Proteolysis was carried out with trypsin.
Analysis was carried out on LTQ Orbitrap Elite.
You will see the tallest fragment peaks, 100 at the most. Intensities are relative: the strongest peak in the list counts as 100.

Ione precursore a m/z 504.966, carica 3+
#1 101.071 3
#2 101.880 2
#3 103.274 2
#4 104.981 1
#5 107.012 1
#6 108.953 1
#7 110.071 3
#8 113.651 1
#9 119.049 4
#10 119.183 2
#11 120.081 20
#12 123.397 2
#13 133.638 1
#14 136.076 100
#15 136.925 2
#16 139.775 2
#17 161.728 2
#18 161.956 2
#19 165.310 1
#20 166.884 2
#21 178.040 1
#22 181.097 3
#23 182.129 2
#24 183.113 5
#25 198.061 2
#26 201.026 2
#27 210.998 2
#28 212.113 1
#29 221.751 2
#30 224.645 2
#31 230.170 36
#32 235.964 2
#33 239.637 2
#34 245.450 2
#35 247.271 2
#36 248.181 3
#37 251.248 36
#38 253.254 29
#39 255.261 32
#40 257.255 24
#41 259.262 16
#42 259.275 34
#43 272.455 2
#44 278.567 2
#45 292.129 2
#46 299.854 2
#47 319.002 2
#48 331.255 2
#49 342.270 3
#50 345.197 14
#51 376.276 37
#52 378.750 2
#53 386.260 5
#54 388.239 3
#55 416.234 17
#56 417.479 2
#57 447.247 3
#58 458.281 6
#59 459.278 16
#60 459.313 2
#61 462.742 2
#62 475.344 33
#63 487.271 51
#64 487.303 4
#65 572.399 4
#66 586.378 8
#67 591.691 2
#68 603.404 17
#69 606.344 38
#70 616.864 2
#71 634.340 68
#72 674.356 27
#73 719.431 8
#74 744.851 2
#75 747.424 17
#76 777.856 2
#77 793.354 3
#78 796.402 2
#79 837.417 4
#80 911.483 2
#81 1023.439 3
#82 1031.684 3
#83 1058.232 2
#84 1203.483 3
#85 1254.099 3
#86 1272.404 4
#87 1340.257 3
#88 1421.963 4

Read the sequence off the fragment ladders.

The precursor at m/z 504.966, charge 3+, has a neutral mass of 1511.876 Da.

Series: y; read from: C-terminus; start: water plus a proton (19.018):
y1 376.276: +357.258 = K(+229.16)
y2 475.344: +99.068 = V
y3 603.404: +128.060 = Q
Whole peptide (MH+) minus the last y ion: 909.48 = an unassigned stretch

b series from the N-terminal end, starting value H+ (1.007):
b ion 416.234: +415.227 = maybe W, or A + D, or E + G, after taking off the terminal +229.16; order not shown
b ion 487.271: +71.037 = A
b ion 634.340: +147.069 = F
b ion 747.424: +113.084 = L/I

From b 747.424, y 603.404 and the neutral mass: 163.06 = Y

Putting the steps together: <415.227>AFLYQVK(tmt). This is not a full sequence. L is written for L/I.

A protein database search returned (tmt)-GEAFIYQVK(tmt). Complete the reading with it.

Gap 415.227 -> (tmt)-GE (415.227)
Whole peptide: calculated 1511.875 Da, measured 1511.876.

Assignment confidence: high
Labelled peaks:
101.07 → Imm-Q
120.08 → Imm-F
136.08 → Imm-Y
230.17 → tag ion
292.13 → internal YQ
376.28 → y1
388.24 → a2
416.23 → b2
459.28 → a3
475.34 → y2
487.27 → b3
586.38 → y3-NH3
603.40 → y3
606.34 → a4
634.34 → b4
719.43 → a5
747.42 → b5